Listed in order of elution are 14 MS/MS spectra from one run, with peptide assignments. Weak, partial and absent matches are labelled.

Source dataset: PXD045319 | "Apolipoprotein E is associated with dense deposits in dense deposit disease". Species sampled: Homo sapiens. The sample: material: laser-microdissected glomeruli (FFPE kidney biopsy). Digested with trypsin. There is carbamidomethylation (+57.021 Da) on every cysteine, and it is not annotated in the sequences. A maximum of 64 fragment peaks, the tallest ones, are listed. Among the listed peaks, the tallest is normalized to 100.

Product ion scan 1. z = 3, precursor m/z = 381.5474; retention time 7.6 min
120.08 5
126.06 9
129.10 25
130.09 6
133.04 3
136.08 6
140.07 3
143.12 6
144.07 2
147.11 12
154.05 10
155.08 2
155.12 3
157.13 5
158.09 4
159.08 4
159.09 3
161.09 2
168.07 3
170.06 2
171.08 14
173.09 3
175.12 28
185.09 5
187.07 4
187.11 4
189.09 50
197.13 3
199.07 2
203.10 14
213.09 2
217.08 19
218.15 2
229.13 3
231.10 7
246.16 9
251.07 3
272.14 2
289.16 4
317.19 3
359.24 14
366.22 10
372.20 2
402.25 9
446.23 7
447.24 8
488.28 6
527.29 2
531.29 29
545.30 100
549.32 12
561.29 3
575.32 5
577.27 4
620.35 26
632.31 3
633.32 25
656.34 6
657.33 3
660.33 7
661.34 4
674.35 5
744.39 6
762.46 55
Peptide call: GNKVNEVLNR - 0.90
Mods: none
Explained intensity: 8%
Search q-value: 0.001
Protein's organism: Homo sapiens
Stretches of unproven order: G1-V4, N5-V7
Peak annotations:
- 158.09: y1-NH3
- 175.12: y1
- 272.14: y2-NH3
- 289.16: y2
- 402.25: y3
- 744.39: y6

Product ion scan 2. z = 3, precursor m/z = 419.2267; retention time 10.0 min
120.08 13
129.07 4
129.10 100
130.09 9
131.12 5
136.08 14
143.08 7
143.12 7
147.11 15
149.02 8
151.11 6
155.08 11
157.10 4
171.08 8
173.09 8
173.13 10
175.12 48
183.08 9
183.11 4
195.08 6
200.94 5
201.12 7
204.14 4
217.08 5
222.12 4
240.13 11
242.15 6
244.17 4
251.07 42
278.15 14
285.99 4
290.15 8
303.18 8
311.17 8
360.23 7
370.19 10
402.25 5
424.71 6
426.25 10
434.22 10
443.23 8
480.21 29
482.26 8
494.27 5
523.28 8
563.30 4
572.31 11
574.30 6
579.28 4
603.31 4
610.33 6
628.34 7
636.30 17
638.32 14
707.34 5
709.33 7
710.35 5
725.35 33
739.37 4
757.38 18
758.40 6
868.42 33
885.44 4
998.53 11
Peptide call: KELPQDLEGAR - 0.80; KELQPDLEGAR - 0.10
These differ by one swap of neighbours.
Peak annotations under the best match:
- 175.12: y1
- 240.13: b2-H2O
- 303.18: y3
- 434.22: y8-H2O²⁺
- 443.23: y8²⁺
- 868.42: y8-NH3
- 885.44: y8
- 998.53: y9
Probable co-eluting peptide: EAGVSDMK/2 at m/z 418.69, with y1 147.11, y2 278.15, y4 480.21, y5 579.28, y6 636.30, y7 707.34

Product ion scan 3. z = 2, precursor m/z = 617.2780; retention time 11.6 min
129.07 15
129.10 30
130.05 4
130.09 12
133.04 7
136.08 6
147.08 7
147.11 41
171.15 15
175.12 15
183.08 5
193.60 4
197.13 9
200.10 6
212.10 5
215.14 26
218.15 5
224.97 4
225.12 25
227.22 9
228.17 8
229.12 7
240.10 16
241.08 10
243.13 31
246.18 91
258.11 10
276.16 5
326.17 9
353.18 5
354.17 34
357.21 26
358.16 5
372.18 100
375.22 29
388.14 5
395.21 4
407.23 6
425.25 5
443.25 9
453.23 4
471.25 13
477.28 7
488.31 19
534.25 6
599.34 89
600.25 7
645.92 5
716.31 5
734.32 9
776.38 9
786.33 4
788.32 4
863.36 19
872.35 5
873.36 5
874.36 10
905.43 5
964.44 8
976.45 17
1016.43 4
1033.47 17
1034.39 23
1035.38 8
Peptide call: EQLEEEEEAK - 0.99
Mods: none
Explained intensity: 23%
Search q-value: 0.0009
Protein's organism: Homo sapiens
Stretches of unproven order: E1-Q2
Peak annotations:
- 129.10: y1-H2O
- 130.09: y1-NH3
- 147.11: y1
- 218.15: y2
- 240.10: b2-H2O
- 241.08: b2-NH3
- 258.11: b2
- 353.18: b3-H2O
- 354.17: b3-NH3
- 716.31: y6-H2O
- 734.32: y6
- 863.36: y7
- 976.45: y8
- 1016.43: b8

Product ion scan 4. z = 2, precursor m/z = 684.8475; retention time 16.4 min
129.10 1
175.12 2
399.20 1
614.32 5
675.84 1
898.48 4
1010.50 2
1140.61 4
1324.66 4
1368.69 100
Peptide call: [+42.0106]-GEIEQRPTPGSR - 0.90
Mods: acetylation on the N-terminus
Explained intensity: 96%
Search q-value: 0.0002
Protein's organism: Homo sapiens
Stretches of unproven order: G1-E2, I3-E4, Q5-R6, P7-S11
Peak annotations:
- 175.12: y1
- 399.20: y4-NH3
- 614.32: y6
- 675.84: parent-H2O²⁺
- 898.48: y8
- 1010.50: y9-NH3
- 1140.61: y10
- 1368.69: parent

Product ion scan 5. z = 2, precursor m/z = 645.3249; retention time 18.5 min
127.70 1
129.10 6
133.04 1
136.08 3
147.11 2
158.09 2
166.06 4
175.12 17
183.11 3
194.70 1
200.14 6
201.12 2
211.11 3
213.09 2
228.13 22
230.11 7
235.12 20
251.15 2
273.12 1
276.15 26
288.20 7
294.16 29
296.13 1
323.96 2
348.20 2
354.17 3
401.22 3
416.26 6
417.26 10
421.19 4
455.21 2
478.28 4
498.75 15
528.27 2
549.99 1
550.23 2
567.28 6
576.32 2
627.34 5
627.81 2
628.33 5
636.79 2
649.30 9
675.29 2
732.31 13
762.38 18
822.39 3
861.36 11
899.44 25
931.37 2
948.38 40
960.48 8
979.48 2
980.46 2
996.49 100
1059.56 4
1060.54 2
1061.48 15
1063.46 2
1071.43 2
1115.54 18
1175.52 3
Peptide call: GVHPHIVEMDR - 0.99
Mods: none
Explained intensity: 55%
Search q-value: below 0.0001
Protein's organism: Homo sapiens
Stretches of unproven order: G1-V2, M9-D10
Peak annotations:
- 129.10: a2
- 158.09: y1-NH3
- 175.12: y1
- 235.12: int(HP)
- 251.15: int(HI)
- 273.12: y2-NH3
- 276.15: b3-H2O
- 294.16: b3
- 348.20: int(PHI)
- 421.19: y3
- 498.75: y8²⁺
- 528.27: b5
- 550.23: y4
- 567.28: y9²⁺
- 576.32: int(PHIVE)
- 649.30: y5
- 762.38: y6
- 899.44: y7
- 979.48: y8-NH3
- 996.49: y8
Probable co-eluting peptide: INISEGNCPER/2 at m/z 644.80, with b2 228.13, y3 401.22, y5 675.29, y6 732.31, y7 861.36, y8 948.38, y10 1175.52

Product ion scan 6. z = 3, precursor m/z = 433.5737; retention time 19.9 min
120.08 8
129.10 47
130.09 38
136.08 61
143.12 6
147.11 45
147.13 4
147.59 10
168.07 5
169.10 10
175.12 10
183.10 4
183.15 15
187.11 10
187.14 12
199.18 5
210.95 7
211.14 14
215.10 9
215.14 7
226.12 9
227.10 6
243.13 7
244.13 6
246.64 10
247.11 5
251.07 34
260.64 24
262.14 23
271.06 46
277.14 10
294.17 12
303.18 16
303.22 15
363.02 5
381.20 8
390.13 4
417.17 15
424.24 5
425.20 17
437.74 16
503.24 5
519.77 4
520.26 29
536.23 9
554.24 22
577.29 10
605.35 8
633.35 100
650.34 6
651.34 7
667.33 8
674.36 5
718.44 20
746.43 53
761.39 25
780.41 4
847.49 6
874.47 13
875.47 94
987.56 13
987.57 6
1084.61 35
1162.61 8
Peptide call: VDPLLSQQDKR - 0.90
Mods: none
Explained intensity: 14%
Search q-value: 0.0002
Protein's organism: Homo sapiens
Stretches of unproven order: V1-D2, Q7-D9
Peak annotations:
- 175.12: y1
- 187.11: a2
- 215.10: b2
- 303.22: y2
- 381.20: y6²⁺
- 437.74: y7²⁺
- 674.36: y5
- 761.39: y6
- 874.47: y7
- 987.56: y8
- 1084.61: y9
Probable co-eluting peptide: HRPELIEYDK/3 at m/z 433.89, with y1 147.11, y2 262.14, b2 294.17, y3 425.20, b4 520.26, y4 554.24, b5 633.35, y5 667.33, b6 746.43, y6 780.41, b7 875.47, y9 1162.61

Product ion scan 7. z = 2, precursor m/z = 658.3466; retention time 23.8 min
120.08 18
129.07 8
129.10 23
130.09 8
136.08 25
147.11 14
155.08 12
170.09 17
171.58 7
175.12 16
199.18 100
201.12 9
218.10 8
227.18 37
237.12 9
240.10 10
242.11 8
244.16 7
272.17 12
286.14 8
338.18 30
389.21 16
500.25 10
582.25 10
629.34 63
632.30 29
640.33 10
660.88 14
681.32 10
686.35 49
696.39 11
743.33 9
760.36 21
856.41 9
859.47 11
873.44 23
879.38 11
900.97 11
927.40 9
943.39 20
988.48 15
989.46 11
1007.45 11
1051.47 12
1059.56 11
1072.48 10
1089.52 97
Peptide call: LITDLQDQNQK - 0.99
Mods: none
Explained intensity: 47%
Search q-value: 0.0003
Protein's organism: Homo sapiens
Stretches of unproven order: D7-Q8, N9-Q10
Peak annotations:
- 129.10: y1-H2O
- 130.09: y1-NH3
- 147.11: y1
- 199.18: a2
- 227.18: b2
- 389.21: y3
- 500.25: y4-NH3
- 632.30: y5
- 743.33: y6-NH3
- 760.36: y6
- 856.41: y7-NH3
- 873.44: y7
- 988.48: y8
- 1072.48: y9-NH3
- 1089.52: y9

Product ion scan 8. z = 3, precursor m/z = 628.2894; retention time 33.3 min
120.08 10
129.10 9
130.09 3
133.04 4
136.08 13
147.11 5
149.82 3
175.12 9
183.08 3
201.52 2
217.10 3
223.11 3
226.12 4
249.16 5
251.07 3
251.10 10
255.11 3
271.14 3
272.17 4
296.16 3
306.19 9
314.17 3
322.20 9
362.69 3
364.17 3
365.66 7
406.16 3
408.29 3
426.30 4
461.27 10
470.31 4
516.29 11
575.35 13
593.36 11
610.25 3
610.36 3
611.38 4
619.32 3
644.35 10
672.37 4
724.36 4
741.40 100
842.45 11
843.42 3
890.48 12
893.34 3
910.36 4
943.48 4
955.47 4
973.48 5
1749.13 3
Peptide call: VGNFSSCSAMTPQNLNR - 0.90
Mods: only the fixed ones
Explained intensity: 53%
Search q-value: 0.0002
Protein's organism: Homo sapiens
Stretches of unproven order: V1-N3, F4-A9, N14-N16
Peak annotations:
- 120.08: immonium F
- 129.10: a2
- 133.04: immonium C(cam)
- 175.12: y1
- 226.12: int(PQ)
- 271.14: b3
- 314.17: y5-NH3²⁺
- 362.69: y6-NH3²⁺
- 516.29: y4
- 644.35: y5
- 724.36: y6-NH3
- 741.40: y6
- 842.45: y7
- 893.34: b9-NH3
- 910.36: b9
- 955.47: y8-H2O
- 973.48: y8

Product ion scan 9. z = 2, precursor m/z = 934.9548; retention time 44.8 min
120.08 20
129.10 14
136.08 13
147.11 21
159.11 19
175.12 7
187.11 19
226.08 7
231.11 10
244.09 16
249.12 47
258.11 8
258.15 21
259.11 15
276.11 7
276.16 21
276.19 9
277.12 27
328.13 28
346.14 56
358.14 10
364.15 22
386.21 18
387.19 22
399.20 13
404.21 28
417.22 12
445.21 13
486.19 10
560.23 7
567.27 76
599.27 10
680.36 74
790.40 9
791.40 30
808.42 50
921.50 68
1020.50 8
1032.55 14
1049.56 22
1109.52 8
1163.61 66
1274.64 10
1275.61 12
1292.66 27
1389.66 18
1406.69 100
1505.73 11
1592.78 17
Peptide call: EFSVNENQLQLYQEK - 0.99
Mods: none
Explained intensity: 87%
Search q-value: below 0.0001
Protein's organism: Homo sapiens
Stretches of unproven order: E1-F2
Peak annotations:
- 120.08: immonium F
- 129.10: y1-H2O
- 136.08: immonium Y
- 147.11: y1
- 159.11: int(SV-CO)
- 187.11: int(SV)
- 226.08: int(NE-H2O)
- 244.09: int(NE)
- 249.12: a2
- 258.15: y2-H2O
- 259.11: b2-H2O
- 276.16: y2
- 277.12: b2
- 346.14: b3-H2O
- 364.15: b3
- 386.21: y3-H2O
- 387.19: y3-NH3
- 404.21: y3
- 445.21: b4-H2O
- 560.23: b5-NH3
- 567.27: y4
- 680.36: y5
- 790.40: y6-H2O
- 791.40: y6-NH3
- 808.42: y6
- 921.50: y7
- 1032.55: y8-NH3
- 1049.56: y8
- 1163.61: y9
- 1274.64: y10-H2O
- 1275.61: y10-NH3
- 1292.66: y10
- 1389.66: y11-NH3
- 1406.69: y11
- 1592.78: y13

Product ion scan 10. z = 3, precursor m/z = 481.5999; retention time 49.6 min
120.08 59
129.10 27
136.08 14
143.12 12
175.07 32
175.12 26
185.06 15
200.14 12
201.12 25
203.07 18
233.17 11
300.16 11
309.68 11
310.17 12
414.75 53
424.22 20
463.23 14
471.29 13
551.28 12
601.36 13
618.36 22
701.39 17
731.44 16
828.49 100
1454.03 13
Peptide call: DSADLLPLDSLKR - 0.99
Mods: none
Explained intensity: 59%
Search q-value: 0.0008
Protein's organism: Homo sapiens
Stretches of unproven order: D1-S2, A3-L5, D9-K12
Peak annotations:
- 175.07: a2
- 175.12: y1
- 185.06: b2-H2O
- 200.14: y3-NH3²⁺
- 201.12: int(SL)
- 203.07: b2
- 300.16: int(ADL)
- 414.75: y7²⁺
- 471.29: y8²⁺
- 618.36: y5
- 731.44: y6
- 828.49: y7

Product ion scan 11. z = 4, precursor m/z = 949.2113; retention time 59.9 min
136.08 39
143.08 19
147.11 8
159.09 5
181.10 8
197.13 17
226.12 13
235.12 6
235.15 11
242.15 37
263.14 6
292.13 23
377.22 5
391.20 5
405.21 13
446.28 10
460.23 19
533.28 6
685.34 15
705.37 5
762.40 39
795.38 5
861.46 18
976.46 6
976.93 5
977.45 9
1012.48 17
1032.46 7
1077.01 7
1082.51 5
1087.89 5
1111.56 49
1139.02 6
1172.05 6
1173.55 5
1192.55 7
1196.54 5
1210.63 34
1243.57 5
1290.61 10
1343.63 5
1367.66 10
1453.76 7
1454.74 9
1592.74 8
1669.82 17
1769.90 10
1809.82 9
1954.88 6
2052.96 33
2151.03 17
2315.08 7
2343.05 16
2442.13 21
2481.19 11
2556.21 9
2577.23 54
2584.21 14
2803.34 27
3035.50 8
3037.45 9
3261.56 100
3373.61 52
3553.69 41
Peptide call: AAVYQPQPHPQPPPYGHCVTDSGVVYSVGMQWLK - 0.90
Mods: only the fixed ones
Explained intensity: 57%
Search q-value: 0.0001
Protein's organism: Homo sapiens
Stretches of unproven order: P6-Q11, P12-V19, T20-D21, S22-V24, Y26-S27, M30-Q31, W32-L33
Peak annotations:
- 136.08: immonium Y
- 143.08: b2
- 147.11: y1
- 159.09: immonium W
- 226.12: int(QP)
- 235.12: int(PH)
- 235.15: int(VY-CO)
- 242.15: b3
- 263.14: int(VY)
- 292.13: int(YQ)
- 377.22: a4
- 391.20: int(VYQ)
- 405.21: b4
- 446.28: y3
- 460.23: int(PQPH)
- 533.28: b5
- 685.34: int(PQPHPQ)
- 705.37: y5
- 762.40: y6
- 861.46: y7
- 1111.56: y9
- 1210.63: y10
- 1453.76: y13
- 1669.82: y15
- 2556.21: a24
- 2577.23: y23
- 2584.21: b24
- 3261.56: y29

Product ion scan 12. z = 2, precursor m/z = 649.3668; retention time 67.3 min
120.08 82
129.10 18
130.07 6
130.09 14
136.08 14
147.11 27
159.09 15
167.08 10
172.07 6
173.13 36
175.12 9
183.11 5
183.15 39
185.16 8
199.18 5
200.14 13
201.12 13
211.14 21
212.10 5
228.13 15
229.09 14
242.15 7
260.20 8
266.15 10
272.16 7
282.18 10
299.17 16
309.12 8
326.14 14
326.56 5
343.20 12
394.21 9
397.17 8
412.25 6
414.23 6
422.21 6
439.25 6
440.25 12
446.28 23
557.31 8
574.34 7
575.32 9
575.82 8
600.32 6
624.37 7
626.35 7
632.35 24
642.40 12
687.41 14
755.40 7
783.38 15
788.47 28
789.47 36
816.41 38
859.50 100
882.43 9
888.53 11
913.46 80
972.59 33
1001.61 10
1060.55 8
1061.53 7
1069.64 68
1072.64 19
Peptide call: GGNPLATLQWLK - 0.99
Mods: none
Explained intensity: 38%
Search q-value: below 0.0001
Protein's organism: Homo sapiens
Stretches of unproven order: G1-N3, T7-L8
Peak annotations:
- 129.10: y1-H2O
- 130.09: y1-NH3
- 147.11: y1
- 159.09: immonium W
- 229.09: b3
- 260.20: y2
- 282.18: int(PLA)
- 309.12: b4-NH3
- 326.14: b4
- 343.20: int(TLQ)
- 414.23: int(ATLQ)
- 422.21: b5-NH3
- 446.28: y3
- 557.31: y4-NH3
- 574.34: y4
- 624.37: int(PLATLQ)
- 788.47: y6
- 859.50: y7
- 972.59: y8
- 1069.64: y9

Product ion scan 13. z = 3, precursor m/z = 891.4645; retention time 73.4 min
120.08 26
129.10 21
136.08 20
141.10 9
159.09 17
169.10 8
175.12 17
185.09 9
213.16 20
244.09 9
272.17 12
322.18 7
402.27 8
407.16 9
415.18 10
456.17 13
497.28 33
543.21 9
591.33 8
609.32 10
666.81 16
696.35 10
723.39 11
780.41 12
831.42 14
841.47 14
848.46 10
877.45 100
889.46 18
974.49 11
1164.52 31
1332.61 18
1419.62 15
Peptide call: VLLSLAEDVLTVSPADGDPGPEPGAPR - 0.90
Mods: none
Explained intensity: 62%
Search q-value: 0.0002
Protein's organism: Homo sapiens
Stretches of unproven order: V1-L2, L3-D8, V9-S13, P14-A15, D16-D18, P21-E22, P23-A25
Peak annotations:
- 141.10: int(PA-CO)
- 169.10: int(PA)
- 175.12: y1
- 185.09: int(SP)
- 213.16: b2
- 244.09: int(ADG)
- 272.17: y2
- 415.18: int(AEDV)
- 456.17: int(PADGD)
- 497.28: y5
- 666.81: y14²⁺
- 723.39: y7
- 780.41: y8
- 841.47: b8
- 877.45: y9
- 1164.52: y12
- 1332.61: y14

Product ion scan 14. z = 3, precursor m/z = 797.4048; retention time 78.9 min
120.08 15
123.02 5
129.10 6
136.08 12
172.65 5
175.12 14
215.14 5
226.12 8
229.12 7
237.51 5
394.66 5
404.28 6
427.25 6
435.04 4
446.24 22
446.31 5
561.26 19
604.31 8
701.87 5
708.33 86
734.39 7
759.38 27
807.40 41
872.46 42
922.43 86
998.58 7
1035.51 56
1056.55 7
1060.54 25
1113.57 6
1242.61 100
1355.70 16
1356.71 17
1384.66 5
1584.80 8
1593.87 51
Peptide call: [-17.0265]-QAPQTIHLPSGEILDVFDAAER - 0.99
Mods: cyclisation to pyroglutamate on the N-terminus
Explained intensity: 75%
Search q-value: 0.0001
Protein's organism: Homo sapiens
Stretches of unproven order: Q1-H7, P9-S10, A19-E21
Peak annotations:
- 120.08: immonium F
- 175.12: y1
- 215.14: int(TI)
- 226.12: int(PQ)
- 229.12: int(LD)
- 446.24: y4
- 561.26: y5
- 604.31: b6-H2O
- 708.33: y6
- 759.38: b7
- 807.40: y7
- 872.46: b8
- 922.43: y8
- 1035.51: y9
- 1056.55: b10
- 1113.57: b11
- 1242.61: b12
- 1355.70: b13